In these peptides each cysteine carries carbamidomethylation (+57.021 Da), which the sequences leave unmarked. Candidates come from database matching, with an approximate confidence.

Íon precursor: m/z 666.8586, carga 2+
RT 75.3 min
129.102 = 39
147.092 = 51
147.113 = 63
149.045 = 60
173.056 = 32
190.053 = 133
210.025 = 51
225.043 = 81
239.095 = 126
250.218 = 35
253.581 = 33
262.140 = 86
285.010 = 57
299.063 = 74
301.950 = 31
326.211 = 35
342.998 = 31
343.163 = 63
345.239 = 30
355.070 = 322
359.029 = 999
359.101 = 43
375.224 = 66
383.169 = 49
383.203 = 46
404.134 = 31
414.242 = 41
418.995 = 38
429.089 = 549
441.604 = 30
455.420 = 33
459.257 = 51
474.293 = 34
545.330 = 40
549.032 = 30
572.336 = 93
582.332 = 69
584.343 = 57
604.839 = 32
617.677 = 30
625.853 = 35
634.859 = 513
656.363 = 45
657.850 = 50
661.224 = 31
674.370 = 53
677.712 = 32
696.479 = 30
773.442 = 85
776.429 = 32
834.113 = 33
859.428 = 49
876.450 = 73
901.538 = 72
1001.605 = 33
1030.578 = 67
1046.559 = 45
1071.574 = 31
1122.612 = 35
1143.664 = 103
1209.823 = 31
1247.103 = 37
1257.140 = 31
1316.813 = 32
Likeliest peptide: [+42.0106]-M[+15.9949]LEKVEAVLDK
How sure: 99%
Observed mass: 1331.703 Da
Stretches of unproven order: none
Peak labels: y1-H2O 129.102, y1 147.113, b1 190.053, y2 262.140, y3 375.224, y4 474.293, y5 545.330, y10^2+ 572.336, parent-CH4SO^2+ 634.859, y6-H2O 656.363, parent-H2O^2+ 657.850, y6 674.370, y7 773.442, b7 859.428, y8 901.538, y9 1030.578, b9 1071.574, b10-CH4SO 1122.612, y10 1143.664

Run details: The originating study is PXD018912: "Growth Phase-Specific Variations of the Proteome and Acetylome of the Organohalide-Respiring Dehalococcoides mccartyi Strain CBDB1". The sample analysed here came from Dehalococcoides mccartyi CBDB1. Urea lysis with freeze/thaw and sonication, DTT/IAA, trypsin digestion, C18 desalting; acetyl-lysine peptides enriched with PTMScan antibody beads; nanoLC C18 100 min gradient, Orbitrap Fusion or Q Exactive HF, HCD data-dependent acquisition. Recorded for this sample: strain: CBDB1; material: cells; medium: carbonate-buffered synthetic medium with acetate, hydrogen and 1,2,3-trichlorobenzene. Proteolytic enzyme: trypsin.